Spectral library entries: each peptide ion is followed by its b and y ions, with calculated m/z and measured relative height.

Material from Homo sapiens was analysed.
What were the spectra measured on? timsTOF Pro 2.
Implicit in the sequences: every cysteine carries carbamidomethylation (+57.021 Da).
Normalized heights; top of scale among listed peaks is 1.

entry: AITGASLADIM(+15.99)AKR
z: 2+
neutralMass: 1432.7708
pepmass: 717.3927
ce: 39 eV
mz: [175.119,343.198,414.235,501.267,521.286,634.370,685.388,749.397,800.415,820.435,933.519,1020.551,1091.588,1148.609,1249.657]
intensity: [0.967,0.297,0.121,0.132,0.363,0.231,0.253,0.549,0.406,0.231,0.121,1.000,0.319,0.363,0.231]
assignment: ["y1","b4","b5","b6","y4","y5","b8","y6","b9","y7","y8","y9","y10","y11","y12"]

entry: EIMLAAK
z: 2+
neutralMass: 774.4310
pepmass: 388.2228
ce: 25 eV
mz: [218.150,289.187,402.271,533.312,646.396]
intensity: [0.670,0.318,0.577,1.000,0.376]
assignment: ["y2","y3","y4","y5","y6"]

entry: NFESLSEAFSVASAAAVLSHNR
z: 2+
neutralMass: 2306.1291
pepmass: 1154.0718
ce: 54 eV
mz: [262.119,289.162,391.161,426.221,478.193,513.253,591.277,626.337,678.309,725.405,796.442,867.480,878.389,938.517,1025.457,1025.549,1096.586,1112.490,1195.654,1282.595,1282.686,1429.755,1500.792,1511.701,1629.834]
intensity: [0.324,0.930,0.423,0.761,0.747,0.747,0.732,1.000,0.521,0.930,0.394,0.972,0.535,0.282,0.747,0.141,0.747,0.493,0.282,0.408,0.521,0.366,0.141,0.761,0.155]
assignment: ["b2","y2","b3","y3","b4","y4","b5","y5","b6","y6","y7","y8","b8","y9","b9","y10","y11","b10","y12","b12","y13","y14","y15","b15","y16"]

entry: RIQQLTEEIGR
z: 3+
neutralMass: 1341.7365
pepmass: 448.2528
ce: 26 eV
mz: [199.629,232.140,263.658,270.192,345.224,370.724,398.251,474.267,526.310,603.310,639.394,704.357,740.441,817.441,869.484,998.527]
intensity: [0.070,0.187,0.208,0.260,0.334,0.162,0.359,0.500,1.000,0.785,0.130,0.581,0.134,0.106,0.081,0.130]
assignment: ["b3++","y2","b4++","b2","y3","b6++","b3","y4","b4","y5","b5","y6","b6","y7","b7","b8"]

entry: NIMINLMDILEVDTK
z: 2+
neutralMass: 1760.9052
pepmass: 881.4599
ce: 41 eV
mz: [228.134,248.160,359.175,363.187,462.256,472.259,586.302,591.298,699.386,704.383,817.467,830.426,932.494,945.453,1058.537,1063.534,1176.618,1290.661,1403.745,1534.786]
intensity: [0.646,0.479,1.000,0.219,0.406,0.979,0.427,0.375,0.427,0.573,0.250,0.219,0.312,0.104,0.104,0.396,0.490,0.927,0.302,0.292]
assignment: ["b2","y2","b3","y3","y4","b4","b5","y5","b6","y6","y7","b7","y8","b8","b9","y9","y10","y11","y12","y13"]

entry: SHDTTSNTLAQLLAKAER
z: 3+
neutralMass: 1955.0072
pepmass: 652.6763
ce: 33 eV
mz: [287.669,304.162,340.125,344.211,372.151,375.199,400.753,422.675,441.173,464.782,500.301,503.294,514.736,542.221,556.843,574.331,578.765,607.367,629.253,635.307,687.415,707.904,743.295,758.428,800.499,808.952,844.343,866.465,928.557,957.427,999.595,1028.464,1112.679,1156.523,1269.607]
intensity: [0.409,0.491,0.455,0.573,0.209,0.591,0.518,0.618,0.118,0.446,0.118,1.000,0.291,0.518,0.200,0.473,0.464,0.209,0.336,0.436,0.455,0.464,0.100,0.282,0.618,0.236,0.373,0.255,0.236,0.264,0.255,0.318,0.100,0.218,0.300]
assignment: ["y5++","y2","b3","y6++","b7++","y3","y7++","b8++","b4","y8++","y9++","y4","b10++","b5","y10++","y5","b11++","y11++","b6","b12++","y6","y13++","b7","y14++","y7","y15++","b8","y16++","y8","b9","y9","b10","y10","b11","b12"]

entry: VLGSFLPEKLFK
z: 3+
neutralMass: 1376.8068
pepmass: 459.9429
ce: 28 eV
mz: [381.231,407.265,535.360,664.403,761.456,874.540]
intensity: [1.000,0.313,0.299,0.702,0.791,0.313]
assignment: ["y6++","y3","y4","y5","y6","y7"]

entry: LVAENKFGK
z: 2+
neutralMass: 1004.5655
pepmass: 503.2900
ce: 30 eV
mz: [213.160,351.203,479.298,527.282,593.341,722.383,793.420,892.489]
intensity: [0.587,0.587,0.778,0.175,0.175,1.000,0.841,0.365]
assignment: ["b2","y3","y4","b5","y5","y6","y7","y8"]

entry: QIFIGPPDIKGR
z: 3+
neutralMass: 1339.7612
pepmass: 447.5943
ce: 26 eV
mz: [343.203,360.235,391.730,420.240,473.319,476.782,588.346,685.399,839.473]
intensity: [0.567,0.392,0.919,0.865,0.771,0.432,0.703,1.000,0.284]
assignment: ["y6++","y3","y7++","y8++","y4","y9++","y5","y6","y8"]

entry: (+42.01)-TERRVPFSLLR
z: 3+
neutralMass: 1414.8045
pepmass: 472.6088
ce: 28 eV
mz: [288.203,293.159,366.724,401.287,429.209,488.319,508.270,564.812,621.354,635.388,732.440,831.509]
intensity: [0.920,0.867,0.547,0.160,0.347,0.720,0.533,0.533,1.000,0.693,0.360,0.613]
assignment: ["y2","b4++","y6++","y3","b3","y4","b8++","b9++","b10++","y5","y6","y7"]

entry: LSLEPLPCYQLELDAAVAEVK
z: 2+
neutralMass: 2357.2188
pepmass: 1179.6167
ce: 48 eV
mz: [375.224,443.250,446.261,540.303,545.329,616.366,653.387,802.430,915.515,1044.557,1157.641,1285.700,1314.676,1448.763]
intensity: [0.339,0.813,0.542,0.407,1.000,0.729,1.000,0.695,0.339,0.186,0.593,0.186,0.424,0.169]
assignment: ["y3","b4","y4","b5","y5","y6","b6","y8","y9","y10","y11","y12","b11","y13"]

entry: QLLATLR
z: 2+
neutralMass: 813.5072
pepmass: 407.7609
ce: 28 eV
mz: [175.119,288.203,355.234,389.251,460.288,573.372,686.456]
intensity: [0.417,0.180,0.052,0.448,1.000,0.680,0.139]
assignment: ["y1","y2","b3","y3","y4","y5","y6"]

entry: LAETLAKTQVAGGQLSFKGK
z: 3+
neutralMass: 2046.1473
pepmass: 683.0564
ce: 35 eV
mz: [314.171,332.229,414.745,415.219,432.751,461.261,478.774,479.298,496.780,528.303,528.308,566.330,660.867,679.414,684.878,724.915,760.433,816.975,828.483,864.494,867.499,921.515,922.517,932.020,956.541,992.552,1091.621,1126.647,1219.679,1320.727,1519.859]
intensity: [0.130,0.435,0.287,0.370,0.306,0.417,0.435,0.324,1.000,0.204,0.333,0.491,0.417,0.398,0.343,0.389,0.185,0.463,0.093,0.204,0.102,0.102,0.593,0.593,0.463,0.639,0.398,0.139,0.213,0.102,0.102]
assignment: ["b3","y3","b8++","b4","y8++","y9++","b9++","y4","y10++","b5","b10++","y5","y13++","y6","b14++","y14++","y15++","y16++","b8","y8","y17++","y9","b18++","y18++","b9","y10","y11","b11","y12","y13","y15"]